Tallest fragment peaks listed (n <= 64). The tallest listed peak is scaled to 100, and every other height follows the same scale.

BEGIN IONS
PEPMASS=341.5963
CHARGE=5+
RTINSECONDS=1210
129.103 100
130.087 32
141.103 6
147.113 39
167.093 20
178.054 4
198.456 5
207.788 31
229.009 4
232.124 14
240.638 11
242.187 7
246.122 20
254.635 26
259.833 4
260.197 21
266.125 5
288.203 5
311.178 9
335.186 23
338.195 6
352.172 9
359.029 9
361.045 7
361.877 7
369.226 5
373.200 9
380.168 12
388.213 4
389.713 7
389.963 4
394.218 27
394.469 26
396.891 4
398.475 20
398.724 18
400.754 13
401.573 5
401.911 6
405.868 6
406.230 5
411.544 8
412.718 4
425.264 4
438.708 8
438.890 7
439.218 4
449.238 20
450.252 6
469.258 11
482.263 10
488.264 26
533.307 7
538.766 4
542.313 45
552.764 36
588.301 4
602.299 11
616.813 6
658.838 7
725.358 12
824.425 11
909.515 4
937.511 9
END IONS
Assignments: y1 +K (147.113), y2 +L (260.197), y7 2+ (400.754), y10 2+ +PGE (542.313), y10 3+ (361.877), y13 3+ +GAH (450.252), y14 3+ +G (469.258), b6 2+ (311.178), b6 3+ (207.788), b8 2+ +PG (388.213), b11 3+ +EGR (373.200), b13 3+ +VE (449.238), b14 3+ +V (482.263), y1-H2O (129.103), y1-NH3 (130.087), y2-H2O (242.187), y10-H2O 2+ (533.307), b2-H2O 2+ (141.103), precursor-NH3 5+ (338.195), int GAH (266.125)
Sequence: (cam)-LKGGAHPGEGRVEVLK
Posterior probability: 0.45
Alternatives: LKGGAH(cam)PGEGRVEVLK - 0.20; LK(cam)GGAHPGEGRVEVLK - 0.05; anything else - 0.30
Same sequence; the site is what is uncertain.

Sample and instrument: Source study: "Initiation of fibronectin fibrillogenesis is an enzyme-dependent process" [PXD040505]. The sample was taken from Homo sapiens. Proteolysis was carried out with trypsin. How were the ions fragmented? By HCD.